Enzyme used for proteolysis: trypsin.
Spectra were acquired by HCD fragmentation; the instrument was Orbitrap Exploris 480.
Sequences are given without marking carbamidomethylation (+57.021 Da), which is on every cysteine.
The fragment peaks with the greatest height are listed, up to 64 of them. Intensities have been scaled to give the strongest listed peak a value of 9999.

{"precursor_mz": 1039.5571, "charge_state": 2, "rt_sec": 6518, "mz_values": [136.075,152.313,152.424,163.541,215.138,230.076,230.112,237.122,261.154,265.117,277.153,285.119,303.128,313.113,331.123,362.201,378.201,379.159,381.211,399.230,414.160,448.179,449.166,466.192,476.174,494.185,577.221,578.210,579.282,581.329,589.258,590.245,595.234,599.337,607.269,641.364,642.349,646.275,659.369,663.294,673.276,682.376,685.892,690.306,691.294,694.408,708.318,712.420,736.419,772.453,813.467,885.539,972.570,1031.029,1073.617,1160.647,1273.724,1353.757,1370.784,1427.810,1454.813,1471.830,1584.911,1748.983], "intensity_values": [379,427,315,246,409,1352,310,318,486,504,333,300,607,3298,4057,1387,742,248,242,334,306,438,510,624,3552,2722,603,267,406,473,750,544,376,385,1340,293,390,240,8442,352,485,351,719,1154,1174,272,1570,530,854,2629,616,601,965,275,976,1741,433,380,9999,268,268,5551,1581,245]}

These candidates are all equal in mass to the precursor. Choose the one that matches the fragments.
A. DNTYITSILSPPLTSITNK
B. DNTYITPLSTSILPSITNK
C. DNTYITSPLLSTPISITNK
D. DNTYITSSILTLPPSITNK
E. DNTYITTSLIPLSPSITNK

B (DNTYITPLSTSILPSITNK). b and y ions matched: 12 for A, 19 for B, 14 for C, 13 for D and 13 for E.

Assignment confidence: confident, 99%
Annotated peaks: {"1370.784": "y(13)", "659.369": "y(6)", "1471.830": "y(14)", "331.123": "b(3)", "476.174": "b(4)-H2O", "313.113": "b(3)-H2O", "494.185": "b(4)", "772.453": "y(7)", "1160.647": "y(11)", "1584.911": "y(15)", "708.318": "b(6)", "362.201": "y(3)", "230.076": "b(2)", "607.269": "b(5)", "691.294": "b(6)-NH3", "690.306": "b(6)-H2O", "1073.617": "y(10)", "972.570": "y(9)", "736.419": "y(14) 2+", "589.258": "b(5)-H2O", "378.201": "internal TYI", "685.892": "y(13) 2+", "466.192": "a(4)", "303.128": "a(3)", "885.539": "y(8)", "590.245": "b(5)-NH3", "265.117": "internal TY", "261.154": "y(2)", "1273.724": "y(12)", "215.138": "internal IT", "642.349": "y(6)-NH3", "599.337": "internal PLSTSI", "1353.757": "y(13)-NH3", "136.075": "Y immonium", "277.153": "internal YI", "237.122": "internal TY-CO", "641.364": "y(6)-H2O", "1031.029": "p-NH3 2+", "1454.813": "y(14)-NH3", "379.159": "internal NTY"}